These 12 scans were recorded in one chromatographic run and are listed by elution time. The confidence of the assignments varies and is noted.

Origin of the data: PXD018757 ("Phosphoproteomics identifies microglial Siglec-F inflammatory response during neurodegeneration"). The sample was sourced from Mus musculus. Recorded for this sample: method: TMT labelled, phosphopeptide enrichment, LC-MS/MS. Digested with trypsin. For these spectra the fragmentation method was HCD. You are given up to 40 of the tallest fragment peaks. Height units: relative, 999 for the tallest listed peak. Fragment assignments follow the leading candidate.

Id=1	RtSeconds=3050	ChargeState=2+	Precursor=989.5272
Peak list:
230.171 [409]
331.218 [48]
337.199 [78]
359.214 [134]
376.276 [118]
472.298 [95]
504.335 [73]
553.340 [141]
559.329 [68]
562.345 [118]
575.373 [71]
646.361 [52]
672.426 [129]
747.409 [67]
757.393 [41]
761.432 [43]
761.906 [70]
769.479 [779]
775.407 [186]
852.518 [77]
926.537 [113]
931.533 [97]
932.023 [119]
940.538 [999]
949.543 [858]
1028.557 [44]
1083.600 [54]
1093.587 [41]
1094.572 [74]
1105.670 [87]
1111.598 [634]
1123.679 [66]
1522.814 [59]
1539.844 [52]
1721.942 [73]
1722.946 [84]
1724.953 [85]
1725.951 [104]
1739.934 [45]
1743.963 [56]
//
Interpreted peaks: 376.276 y1+, 504.335 y2+, 575.373 y3+, 672.426 y4+, 769.479 y5+, 359.214 b1+, 472.298 b2+, 559.329 b3+, 646.361 b4+, 775.407 b5+, 1028.557 b7+, 852.518 y6-H3PO4+, 1105.670 y8-H3PO4+, 553.340 y8-H3PO4++, 761.432 y12-H3PO4++, 757.393 b5-H2O+, 1111.598 b8-H3PO4+, 331.218 a1+, 747.409 a5+, 940.538 precursor-H3PO4++, 230.171 whole tag
Top candidate: [+229.1629]-ELSSEPRT[+79.9663]PPAQK[+229.1629]
Confidence: high, 99%
Competing matches: none close

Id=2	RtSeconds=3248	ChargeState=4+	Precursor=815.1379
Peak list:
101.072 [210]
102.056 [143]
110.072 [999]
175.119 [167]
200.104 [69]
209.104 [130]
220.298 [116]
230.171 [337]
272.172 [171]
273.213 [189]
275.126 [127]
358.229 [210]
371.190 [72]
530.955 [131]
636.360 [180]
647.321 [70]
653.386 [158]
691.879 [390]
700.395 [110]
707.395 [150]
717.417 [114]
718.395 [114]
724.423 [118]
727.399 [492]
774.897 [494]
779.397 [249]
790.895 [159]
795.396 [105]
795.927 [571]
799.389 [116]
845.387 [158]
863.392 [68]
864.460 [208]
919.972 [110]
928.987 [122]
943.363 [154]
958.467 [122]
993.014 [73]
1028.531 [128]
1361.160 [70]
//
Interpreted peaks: 175.119 y1+, 272.172 y2+, 653.386 y6+, 724.423 y7+, 691.879 y15++, 727.399 y16++, 795.927 y17++, 530.955 y17+++, 864.460 y18++, 358.229 b1+, 647.321 b4+, 943.363 b6+, 845.387 b22+++, 636.360 y6-NH3+, 707.395 y7-NH3+, 718.395 y16-H2O++, 919.972 y19-NH3++, 958.467 b7-H3PO4+, 200.104 internal AQ, 209.104 internal HA, 275.126 internal HH, 101.072 immonium Q, 102.056 immonium E, 110.072 immonium H, 230.171 whole tag
Top candidate: [+229.1629]-QSSDS[+79.9663]ELM[+15.9949]AQQHHAASTGLASAAGPARPR
Confidence: medium, 75%
Competing matches: [+229.1629]-QS[+79.9663]SDSELM[+15.9949]AQQHHAASTGLASAAGPARPR (very low, 5%); [+229.1629]-QSS[+79.9663]DSELM[+15.9949]AQQHHAASTGLASAAGPARPR (very low, 5%)
The peaks do not settle the modification site.

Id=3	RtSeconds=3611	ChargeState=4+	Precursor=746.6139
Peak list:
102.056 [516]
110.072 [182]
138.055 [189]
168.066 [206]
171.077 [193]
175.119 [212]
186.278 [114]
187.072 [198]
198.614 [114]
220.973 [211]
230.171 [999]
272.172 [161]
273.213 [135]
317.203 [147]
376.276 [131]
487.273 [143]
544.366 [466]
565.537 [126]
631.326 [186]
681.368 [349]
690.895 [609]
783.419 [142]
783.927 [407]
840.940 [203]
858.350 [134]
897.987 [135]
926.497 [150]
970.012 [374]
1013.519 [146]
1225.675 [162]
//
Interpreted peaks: 175.119 y1+, 272.172 y2+, 681.368 y6+, 783.419 y12++, 840.940 y13++, 317.203 b1+, 858.350 b6+, 487.273 b3-H3PO4+, 631.326 b5-H3PO4+, 102.056 immonium E, 110.072 immonium H, 230.171 whole tag
Top candidate: [+229.1629]-STS[+79.9663]SGETSSGLDADGHFK[+229.1629]PSPQPR
Confidence: low, 40%
Competing matches: [+229.1629]-ST[+79.9663]SSGETSSGLDADGHFK[+229.1629]PSPQPR (very low, 30%); [+229.1629]-STSS[+79.9663]GETSSGLDADGHFK[+229.1629]PSPQPR (very low, 10%)
The peaks do not settle the modification site.

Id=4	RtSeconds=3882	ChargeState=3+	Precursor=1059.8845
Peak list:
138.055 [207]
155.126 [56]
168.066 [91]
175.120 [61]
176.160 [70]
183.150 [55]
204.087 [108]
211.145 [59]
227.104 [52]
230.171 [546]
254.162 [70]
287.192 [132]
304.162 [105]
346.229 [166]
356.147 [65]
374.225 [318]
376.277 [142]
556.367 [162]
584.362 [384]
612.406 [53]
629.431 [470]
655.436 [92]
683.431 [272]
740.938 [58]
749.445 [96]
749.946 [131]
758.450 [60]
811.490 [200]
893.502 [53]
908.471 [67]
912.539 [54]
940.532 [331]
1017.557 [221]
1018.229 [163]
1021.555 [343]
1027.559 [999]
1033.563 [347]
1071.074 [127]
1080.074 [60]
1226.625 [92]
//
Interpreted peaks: 376.277 y1+, 629.431 y3+, 287.192 b1+, 374.225 b2+, 584.362 b4+, 683.431 b5+, 811.490 b6+, 940.532 b7+, 612.406 y3-NH3+, 749.445 y9-H3PO4++, 346.229 a2+, 556.367 a4+, 655.436 a5+, 912.539 a7+, 356.147 internal EPE, 230.171 whole tag, 749.946 y9-H3PO4++ M+1
Top candidate: [+229.1629]-GSPIVQEPEEASEPK[+229.1629]EESS[+79.9663]PRK[+229.1629]
Confidence: medium, 80%
Competing matches: [+229.1629]-GSPIVQEPEEAS[+79.9663]EPK[+229.1629]EESSPRK[+229.1629] (very low, 5%)
The peaks do not settle the modification site.

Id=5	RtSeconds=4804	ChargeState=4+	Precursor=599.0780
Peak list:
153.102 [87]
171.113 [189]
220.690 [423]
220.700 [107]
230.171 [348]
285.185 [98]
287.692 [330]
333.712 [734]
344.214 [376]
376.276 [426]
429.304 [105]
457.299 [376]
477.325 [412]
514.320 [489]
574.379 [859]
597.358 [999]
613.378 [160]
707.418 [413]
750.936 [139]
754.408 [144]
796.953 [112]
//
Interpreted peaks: 376.276 y1+, 477.325 y2+, 574.379 y3+, 287.692 y3++, 613.378 y9++, 707.418 y11++, 750.936 y12++, 344.214 b1+, 457.299 b2+, 514.320 b3+, 597.358 b4-H3PO4+, 754.408 b13-H3PO4++, 429.304 a2+, 171.113 internal LG, 230.171 whole tag
Top candidate: [+229.1629]-NLGT[+79.9663]PTSSTPRPSITPTK[+229.1629]
Confidence: fairly high, 95%
Competing matches: none close

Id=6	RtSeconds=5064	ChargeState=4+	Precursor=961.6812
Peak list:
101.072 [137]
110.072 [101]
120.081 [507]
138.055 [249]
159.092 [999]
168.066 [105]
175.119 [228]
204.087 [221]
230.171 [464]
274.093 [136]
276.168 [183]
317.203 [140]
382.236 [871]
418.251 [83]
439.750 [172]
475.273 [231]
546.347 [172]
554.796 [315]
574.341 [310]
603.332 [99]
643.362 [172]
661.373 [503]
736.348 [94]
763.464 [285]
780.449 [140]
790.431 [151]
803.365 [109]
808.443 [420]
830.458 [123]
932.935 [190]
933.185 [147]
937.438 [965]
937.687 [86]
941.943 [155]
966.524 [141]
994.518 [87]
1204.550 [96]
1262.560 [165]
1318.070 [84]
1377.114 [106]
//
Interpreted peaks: 175.119 y1+, 763.464 y5+, 382.236 y5++, 439.750 y6++, 554.796 y8++, 317.203 b1+, 418.251 b2+, 475.273 b3+, 574.341 b4+, 661.373 b5+, 808.443 b6+, 994.518 b7+, 1204.550 y19-H3PO4++, 643.362 b5-H2O+, 790.431 b6-H2O+, 546.347 a4+, 780.449 a6+, 966.524 a7+, 101.072 immonium Q, 120.081 immonium F, 159.092 immonium W, 230.171 whole tag
Top candidate: [+229.1629]-STGVSFWTQDS[+79.9663]DENEQERQSDTEDGSSK[+229.1629]R
Confidence: low, 40%
Competing matches: [+229.1629]-STGVSFWTQDSDENEQERQS[+79.9663]DTEDGSSK[+229.1629]R (very low, 35%); [+229.1629]-STGVSFWT[+79.9663]QDSDENEQERQSDTEDGSSK[+229.1629]R (very low, 5%)
The peaks do not settle the modification site.

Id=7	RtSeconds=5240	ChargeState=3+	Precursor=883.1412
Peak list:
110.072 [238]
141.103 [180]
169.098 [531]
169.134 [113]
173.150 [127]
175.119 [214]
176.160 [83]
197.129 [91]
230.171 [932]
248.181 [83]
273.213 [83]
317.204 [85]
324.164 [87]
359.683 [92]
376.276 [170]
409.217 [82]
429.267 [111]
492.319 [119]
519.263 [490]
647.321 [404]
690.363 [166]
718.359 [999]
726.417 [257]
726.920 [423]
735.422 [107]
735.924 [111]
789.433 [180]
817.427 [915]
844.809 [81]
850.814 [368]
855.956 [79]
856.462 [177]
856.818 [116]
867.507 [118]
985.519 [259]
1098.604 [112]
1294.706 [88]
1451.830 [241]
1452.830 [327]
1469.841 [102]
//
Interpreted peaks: 376.276 y1+, 492.319 y4++, 317.204 b1+, 519.263 b3+, 647.321 b4+, 718.359 b5+, 817.427 b6+, 985.519 b8+, 1098.604 b9+, 1451.830 y9-H3PO4+, 726.417 y9-H3PO4++, 690.363 a5+, 789.433 a6+, 141.103 internal PA-CO, 169.098 internal PA, 169.134 internal VP-CO, 197.129 internal VP, 230.171 whole tag, 726.920 y9-H3PO4++ M+1, 1452.830 y9-H3PO4+ M+1
Top candidate: [+229.1629]-SSDQAVPAIPTSNS[+79.9663]YSK[+229.1629]K[+229.1629]
Confidence: very low, 30%
Competing matches: [+229.1629]-SSDQAVPAIPTS[+79.9663]NSYSK[+229.1629]K[+229.1629] (very low, 30%); [+229.1629]-SSDQAVPAIPT[+79.9663]SNSYSK[+229.1629]K[+229.1629] (very low, 25%); [+229.1629]-SSDQAVPAIPTSNSYS[+79.9663]K[+229.1629]K[+229.1629] (very low, 10%)
The peaks do not settle the modification site.

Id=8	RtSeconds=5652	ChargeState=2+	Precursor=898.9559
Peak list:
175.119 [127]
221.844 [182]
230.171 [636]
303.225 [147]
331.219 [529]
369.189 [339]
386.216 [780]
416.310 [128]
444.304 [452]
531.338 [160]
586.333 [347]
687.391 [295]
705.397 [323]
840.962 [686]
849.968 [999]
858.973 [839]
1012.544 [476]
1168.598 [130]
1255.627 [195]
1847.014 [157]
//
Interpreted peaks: 175.119 y1+, 386.216 y4+, 586.333 y6+, 1012.544 y10+, 331.219 b1+, 444.304 b2+, 531.338 b3+, 369.189 y4-NH3+, 1168.598 y12-H3PO4+, 1255.627 y13-H3PO4+, 687.391 b5-H3PO4+, 303.225 a1+, 416.310 a2+, 849.968 precursor-H3PO4++, 230.171 whole tag
Top candidate: [+229.1629]-TISSS[+79.9663]PSIESLPGGR
Confidence: medium, 80%
Competing matches: [+229.1629]-TISS[+79.9663]SPSIESLPGGR (very low, 10%); [+229.1629]-TISSSPS[+79.9663]IESLPGGR (very low, 5%)
The peaks do not settle the modification site.

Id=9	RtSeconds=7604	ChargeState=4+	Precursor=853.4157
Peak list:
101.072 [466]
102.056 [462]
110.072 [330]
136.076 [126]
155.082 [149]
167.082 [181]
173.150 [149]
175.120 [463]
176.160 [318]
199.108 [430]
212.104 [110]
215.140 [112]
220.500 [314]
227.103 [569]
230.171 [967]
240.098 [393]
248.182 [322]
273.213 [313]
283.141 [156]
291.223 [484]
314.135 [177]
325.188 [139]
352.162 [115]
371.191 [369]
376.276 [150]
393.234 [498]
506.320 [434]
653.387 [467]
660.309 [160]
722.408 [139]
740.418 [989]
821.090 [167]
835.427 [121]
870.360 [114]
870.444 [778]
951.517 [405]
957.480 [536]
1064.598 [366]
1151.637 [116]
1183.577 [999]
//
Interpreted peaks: 175.120 y1+, 660.309 y5+, 870.444 y7+, 957.480 y8+, 1183.577 y10+, 393.234 b1+, 506.320 b2+, 653.387 b3+, 740.418 b4+, 951.517 b7+, 1064.598 b8+, 1151.637 b9+, 722.408 b4-H2O+, 155.082 internal PG, 199.108 internal PE-CO, 212.104 internal PGG, 227.103 internal PE, 283.141 internal PGQ, 314.135 internal PES, 325.188 internal PLN, 371.191 internal QLE, 101.072 immonium Q, 102.056 immonium E, 136.076 immonium Y, 230.171 whole tag
Top candidate: [+229.1629]-YIFSPGGLSES[+79.9663]PGQLEQQPESPLNENQR
Confidence: fairly high, 85%
Competing matches: none close

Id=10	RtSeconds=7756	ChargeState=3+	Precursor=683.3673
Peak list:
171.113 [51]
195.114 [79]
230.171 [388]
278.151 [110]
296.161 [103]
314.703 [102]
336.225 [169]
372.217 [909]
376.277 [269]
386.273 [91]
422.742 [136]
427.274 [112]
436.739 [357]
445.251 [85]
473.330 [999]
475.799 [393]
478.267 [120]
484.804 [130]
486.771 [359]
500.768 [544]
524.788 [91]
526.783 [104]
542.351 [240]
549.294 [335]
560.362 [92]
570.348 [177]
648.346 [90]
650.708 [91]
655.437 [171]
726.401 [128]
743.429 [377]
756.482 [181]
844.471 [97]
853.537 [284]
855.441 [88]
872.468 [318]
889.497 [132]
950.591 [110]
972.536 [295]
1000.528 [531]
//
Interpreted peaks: 376.277 y1+, 473.330 y2+, 524.788 y7++, 386.273 b1+, 314.703 b3++, 743.429 b4+, 372.217 b4++, 872.468 b5+, 436.739 b5++, 1000.528 b6+, 500.768 b6++, 549.294 b7++, 648.346 b9++, 542.351 y3-H3PO4+, 655.437 y4-H3PO4+, 756.482 y5-H3PO4+, 853.537 y6-H3PO4+, 427.274 y6-H3PO4++, 950.591 y7-H3PO4+, 475.799 y7-H3PO4++, 726.401 b4-NH3+, 855.441 b5-NH3+, 844.471 a5+, 972.536 a6+, 650.708 precursor-H3PO4+++, 195.114 internal PP, 278.151 internal PPT-H2O, 296.161 internal PPT, 230.171 whole tag
Top candidate: [+229.1629]-RLEDEQPPTLS[+79.9663]PK[+229.1629]
Confidence: high, 99%
Competing matches: none close

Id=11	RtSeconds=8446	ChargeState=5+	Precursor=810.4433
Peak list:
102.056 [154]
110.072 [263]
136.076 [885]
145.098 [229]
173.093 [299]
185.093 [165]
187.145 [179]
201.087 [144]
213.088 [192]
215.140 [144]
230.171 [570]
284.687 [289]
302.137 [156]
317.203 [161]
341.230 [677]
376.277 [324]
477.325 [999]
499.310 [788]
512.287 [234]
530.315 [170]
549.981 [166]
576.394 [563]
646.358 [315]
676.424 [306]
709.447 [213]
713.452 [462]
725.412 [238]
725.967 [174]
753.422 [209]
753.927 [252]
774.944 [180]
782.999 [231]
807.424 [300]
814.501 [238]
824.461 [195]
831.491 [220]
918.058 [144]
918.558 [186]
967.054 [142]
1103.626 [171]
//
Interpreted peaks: 376.277 y1+, 477.325 y2+, 576.394 y3+, 713.452 y4+, 814.501 y5+, 1103.626 y8+, 646.358 y10++, 753.422 y12++, 317.203 b1+, 807.424 b5+, 725.412 b9++, 774.944 b10++, 831.491 b11++, 499.310 b3-H3PO4+, 709.447 b5-H3PO4+, 676.424 b9-H3PO4++, 967.054 b14-H2O++, 145.098 internal AT-CO, 173.093 internal AT, 187.145 internal LT-CO, 201.087 internal AE, 215.140 internal LT, 302.137 internal TAE, 530.315 internal GK[+229.1629]D, 102.056 immonium E, 110.072 immonium H, 136.076 immonium Y, 230.171 whole tag, 753.927 y12++ M+1
Top candidate: [+229.1629]-SLS[+79.9663]PIIGK[+229.1629]DVLTSTYGATAETLSTSTTTHVTK[+229.1629]
Confidence: fairly high, 90%
Competing matches: none close

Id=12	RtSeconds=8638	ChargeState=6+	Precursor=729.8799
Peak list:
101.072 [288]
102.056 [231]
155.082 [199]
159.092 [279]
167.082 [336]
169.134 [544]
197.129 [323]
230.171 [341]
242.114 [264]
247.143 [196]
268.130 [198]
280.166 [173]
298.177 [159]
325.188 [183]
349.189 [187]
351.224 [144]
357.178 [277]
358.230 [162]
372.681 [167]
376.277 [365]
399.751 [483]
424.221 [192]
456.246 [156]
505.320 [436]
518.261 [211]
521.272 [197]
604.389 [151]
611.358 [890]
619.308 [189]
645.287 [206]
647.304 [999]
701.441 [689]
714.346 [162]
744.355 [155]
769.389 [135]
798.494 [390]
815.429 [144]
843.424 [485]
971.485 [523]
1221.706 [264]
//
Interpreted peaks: 376.277 y1+, 505.320 y2+, 604.389 y3+, 701.441 y4+, 351.224 y4++, 798.494 y5+, 399.751 y5++, 358.230 b1+, 518.261 b2+, 647.304 b3+, 744.355 b4+, 843.424 b5+, 971.485 b6+, 1221.706 y10-H3PO4+, 611.358 y10-H3PO4++, 619.308 a3+, 815.429 a5+, 155.082 internal PG, 169.134 internal PV-CO, 197.129 internal PV, 242.114 internal PGS, 280.166 internal PVT-H2O, 298.177 internal PVT, 325.188 internal PVQ, 357.178 internal PSTA, 456.246 internal PSTAV, 714.346 internal PVTTWE, 101.072 immonium Q, 102.056 immonium E, 159.092 immonium W, 230.171 whole tag
Top candidate: [+229.1629]-QC[+57.0215]EPVQPVTTWEIASLPSTAVTSETLPGSLS[+79.9663]PPVEK[+229.1629]
Confidence: medium, 65%
Competing matches: [+229.1629]-QC[+57.0215]EPVQPVTTWEIASLPSTAVTSETLPGS[+79.9663]LSPPVEK[+229.1629] (very low, 25%)
The peaks do not settle the modification site.